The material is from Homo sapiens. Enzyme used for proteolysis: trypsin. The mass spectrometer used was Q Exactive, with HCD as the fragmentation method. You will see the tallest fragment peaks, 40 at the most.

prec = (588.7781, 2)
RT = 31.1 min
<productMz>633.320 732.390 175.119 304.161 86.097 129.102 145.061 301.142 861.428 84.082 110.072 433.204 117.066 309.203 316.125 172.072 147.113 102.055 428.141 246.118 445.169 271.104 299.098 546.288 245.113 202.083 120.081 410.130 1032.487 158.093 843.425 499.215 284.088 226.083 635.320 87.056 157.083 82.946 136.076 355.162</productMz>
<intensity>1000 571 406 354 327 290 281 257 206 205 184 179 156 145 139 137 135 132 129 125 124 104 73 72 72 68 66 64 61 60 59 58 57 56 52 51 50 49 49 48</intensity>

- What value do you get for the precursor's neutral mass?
  1175.542 Da; that is (m/z − 1.00728) times 2.

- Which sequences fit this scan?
  SGGNEVSIEER - 0.99

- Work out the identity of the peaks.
  y5 (633.320); y6 (732.390); y1 (175.119); y2 (304.161); imm L/I (86.097); b2 (145.061); y7 (861.428); y3 (433.204); a2 (117.066); b4 (316.125); GN internal (172.072); imm E (102.055); b5-NH3 (428.141); b5 (445.169); b4-NH3 (299.098); y4 (546.288); b3 (202.083); y9 (1032.487); y1-NH3 (158.093); y7-H2O (843.425); imm N (87.056)

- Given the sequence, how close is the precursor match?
  The deviation from the calculated m/z of 588.7782 is -0.2 ppm.

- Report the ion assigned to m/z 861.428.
  At m/z 861.428 the ion is y7, which denotes the last 7 residues (EVSIEER), charge 1+.

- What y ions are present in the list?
  y1, y2, y3, y4, y5, y6, y7 and y9.